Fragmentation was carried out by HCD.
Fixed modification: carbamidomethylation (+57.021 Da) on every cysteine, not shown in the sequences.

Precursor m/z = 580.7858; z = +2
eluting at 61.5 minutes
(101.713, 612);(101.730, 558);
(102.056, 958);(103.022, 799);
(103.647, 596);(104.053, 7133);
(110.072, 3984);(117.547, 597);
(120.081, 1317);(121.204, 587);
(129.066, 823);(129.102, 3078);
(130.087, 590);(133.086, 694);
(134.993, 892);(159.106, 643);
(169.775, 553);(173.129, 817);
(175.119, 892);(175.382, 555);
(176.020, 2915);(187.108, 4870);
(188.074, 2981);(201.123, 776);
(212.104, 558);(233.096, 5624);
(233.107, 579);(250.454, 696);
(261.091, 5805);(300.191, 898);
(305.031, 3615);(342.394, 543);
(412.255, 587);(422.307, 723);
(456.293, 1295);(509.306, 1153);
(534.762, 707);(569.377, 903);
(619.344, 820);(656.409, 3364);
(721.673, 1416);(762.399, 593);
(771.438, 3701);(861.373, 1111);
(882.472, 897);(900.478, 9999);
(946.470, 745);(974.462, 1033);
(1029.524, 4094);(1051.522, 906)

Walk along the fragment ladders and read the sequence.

The precursor appears at m/z 580.7858 with charge 2+; its neutral mass is 1159.557 Da.

We read the y series from the C-terminus, starting from water plus a proton (19.018):
y2 187.108: +168.090 = a mass that would fit A + P
y3 300.191: +113.083 = L/I
y4 456.293: +156.102 = R
y5 569.377: +113.084 = L/I
y6 656.409: +87.032 = S
y7 771.438: +115.029 = D
y8 900.478: +129.040 = E
y9 1029.524: +129.046 = E
Spacing between the final y ion and MH+: 131.04 = M

b series | from N-terminus | start H+ (1.007):
b2 261.091: +260.084 = a mass that would fit E + M
b 861.373: +600.282 = residues not identified by this step
b 974.462: +113.089 = L/I
Between the last b ion and the whole peptide (MH+ - H2O): 168.09 = a mass that would fit A + P

That gives MEEDSLRL[168.090]; these steps do not settle the rest. Mass does not tell L from I, so L stands for either.

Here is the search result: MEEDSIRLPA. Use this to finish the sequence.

Gap 168.090 -> PA (168.090)
The whole peptide comes to 1159.554 Da, against 1159.557 measured.

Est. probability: 0.99
Marked peaks: Imm-E (102.06), Imm-M (104.05), int(SI-CO) (173.13), y2 (187.11), int(SI) (201.12), a2 (233.10), b2 (261.09), y3 (300.19), y4 (456.29), y5 (569.38), y6 (656.41), y7 (771.44), b7 (861.37), y8-H2O (882.47), y8 (900.48), a8 (946.47), b8 (974.46), y9 (1029.52)